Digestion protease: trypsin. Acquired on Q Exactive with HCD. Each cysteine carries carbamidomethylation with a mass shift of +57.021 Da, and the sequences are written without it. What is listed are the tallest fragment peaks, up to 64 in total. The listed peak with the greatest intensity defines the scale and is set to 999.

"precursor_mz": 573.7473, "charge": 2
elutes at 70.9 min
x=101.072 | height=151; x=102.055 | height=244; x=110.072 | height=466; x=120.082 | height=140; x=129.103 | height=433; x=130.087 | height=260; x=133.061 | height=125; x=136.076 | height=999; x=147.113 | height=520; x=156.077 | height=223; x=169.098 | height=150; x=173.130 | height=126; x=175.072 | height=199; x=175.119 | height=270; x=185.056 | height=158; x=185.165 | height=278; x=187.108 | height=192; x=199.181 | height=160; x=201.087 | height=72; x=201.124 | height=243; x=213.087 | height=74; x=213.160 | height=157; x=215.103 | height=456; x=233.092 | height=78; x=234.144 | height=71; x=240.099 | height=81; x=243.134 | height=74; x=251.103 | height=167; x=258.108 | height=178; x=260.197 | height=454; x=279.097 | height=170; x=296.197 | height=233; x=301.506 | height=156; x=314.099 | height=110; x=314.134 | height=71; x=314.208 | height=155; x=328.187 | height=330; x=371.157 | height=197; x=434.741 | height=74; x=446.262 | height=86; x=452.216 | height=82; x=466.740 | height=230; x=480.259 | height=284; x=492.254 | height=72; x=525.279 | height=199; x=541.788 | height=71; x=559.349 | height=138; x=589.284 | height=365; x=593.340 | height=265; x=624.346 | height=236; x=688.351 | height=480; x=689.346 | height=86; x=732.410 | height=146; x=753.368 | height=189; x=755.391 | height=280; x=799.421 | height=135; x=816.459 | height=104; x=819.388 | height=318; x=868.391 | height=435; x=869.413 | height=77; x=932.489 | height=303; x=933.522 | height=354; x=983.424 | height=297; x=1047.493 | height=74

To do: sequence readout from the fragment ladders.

With a charge of 2+, the precursor at m/z 573.7473 amounts to 1145.480 Da as a neutral molecule.

Take water plus a proton (19.018) as the start and read the y series from the C-terminus:
y1 175.119: +156.101 = R
y(n) 480.259: +305.140 = a gap that this step does not resolve
y(n) 593.340: +113.081 = L/I
y(n) 753.368: +160.028 = C(+57.02)
y(n) 868.391: +115.023 = D
y(n) 983.424: +115.033 = D
Mass difference, last y ion to MH+: 163.06 = Y

What the steps support is YDDCL(305.140 Da)R; they leave the rest open. Mass does not tell L from I, so L stands for either.

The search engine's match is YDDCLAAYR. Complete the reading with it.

- AAY: calculated 305.138, observed 305.140
Peptide mass: 1145.481 Da (calculated).

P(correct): 0.99
Identified fragments:
136.076 → imm Y
868.391 → y7
983.424 → y8
480.259 → y4
175.119 → y1
593.340 → y5
753.368 → y6
279.097 → b2
251.103 → a2